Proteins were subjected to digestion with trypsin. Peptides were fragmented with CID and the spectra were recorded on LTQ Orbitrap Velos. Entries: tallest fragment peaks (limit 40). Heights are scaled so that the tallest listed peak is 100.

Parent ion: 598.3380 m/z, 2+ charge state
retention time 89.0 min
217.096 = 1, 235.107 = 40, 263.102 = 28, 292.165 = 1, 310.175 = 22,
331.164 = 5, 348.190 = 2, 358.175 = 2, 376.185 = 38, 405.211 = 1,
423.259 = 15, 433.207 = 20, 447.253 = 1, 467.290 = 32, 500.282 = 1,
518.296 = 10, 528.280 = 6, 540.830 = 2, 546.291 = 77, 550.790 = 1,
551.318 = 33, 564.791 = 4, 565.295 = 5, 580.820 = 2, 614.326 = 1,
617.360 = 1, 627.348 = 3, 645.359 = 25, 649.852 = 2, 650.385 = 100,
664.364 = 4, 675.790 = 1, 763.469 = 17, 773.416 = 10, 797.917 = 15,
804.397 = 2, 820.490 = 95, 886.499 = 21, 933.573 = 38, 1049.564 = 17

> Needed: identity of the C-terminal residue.
The residue is lysine (K).

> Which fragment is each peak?
310.175: y2
423.259: y3
551.318: y4
650.385: y5
763.469: y6
820.490: y7
933.573: y8
467.290: y8^2
540.830: y9^2
263.102: b2
376.185: b3
433.207: b4
546.291: b5
645.359: b6
773.416: b7
886.499: b8
1049.564: b9
292.165: y2-H2O
358.175: b3-H2O
528.280: b5-H2O
627.348: b6-H2O
235.107: a2
348.190: a3
405.211: a4
518.296: a5
617.360: a6

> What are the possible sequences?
{"DFLGIVQIYK": "99%"}

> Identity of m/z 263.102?
The annotation at m/z 263.102 is b2, which stands for the first 2 residues (DF), charge 1+.